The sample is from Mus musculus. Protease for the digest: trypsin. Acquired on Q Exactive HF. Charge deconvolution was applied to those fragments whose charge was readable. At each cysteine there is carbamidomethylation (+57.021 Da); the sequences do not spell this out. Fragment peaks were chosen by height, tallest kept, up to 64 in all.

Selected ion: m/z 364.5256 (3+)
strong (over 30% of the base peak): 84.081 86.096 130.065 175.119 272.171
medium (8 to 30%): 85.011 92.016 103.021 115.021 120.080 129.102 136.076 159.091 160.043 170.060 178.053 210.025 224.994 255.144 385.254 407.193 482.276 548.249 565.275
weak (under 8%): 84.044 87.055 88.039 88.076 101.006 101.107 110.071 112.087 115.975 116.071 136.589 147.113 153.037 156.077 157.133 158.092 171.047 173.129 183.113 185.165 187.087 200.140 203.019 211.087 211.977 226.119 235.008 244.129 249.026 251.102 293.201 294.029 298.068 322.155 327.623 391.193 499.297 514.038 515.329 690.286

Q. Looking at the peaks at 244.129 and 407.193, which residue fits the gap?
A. The separation is 163.064, consistent with tyrosine (Y) at residue mass 163.063.

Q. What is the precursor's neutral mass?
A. 1090.555 Da, from (m/z − 1.00728) × 3.

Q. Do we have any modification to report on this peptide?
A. No, none.

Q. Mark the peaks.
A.
m/z 175.119: y1 +R
m/z 272.171: y2 +P
m/z 136.589: y2++
m/z 385.254: y3 +L
m/z 499.297: y4 +N
m/z 244.129: b2 +KD
m/z 407.193: b3 +Y
m/z 158.092: y1-NH3
m/z 255.144: y2-NH3
m/z 482.276: y4-NH3
m/z 226.119: b2-H2O
m/z 690.286: b5-NH3
m/z 101.107: a1
m/z 84.081: Imm-K-NH3
m/z 86.096: Imm-L/I
m/z 87.055: Imm-N
m/z 88.039: Imm-D
m/z 112.087: Imm-R-NH3
m/z 136.076: Imm-Y
m/z 159.091: Imm-W

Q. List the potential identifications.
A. KDYWNLPR (almost certain)

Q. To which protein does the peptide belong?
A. Predicted gene, 56924 (Gm56924, A0A8V5KY98), residues 132 to 139.

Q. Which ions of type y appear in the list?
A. y1, y2, y3 and y4.

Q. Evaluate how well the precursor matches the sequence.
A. We calculate m/z 364.5259, so the error is -0.9 ppm.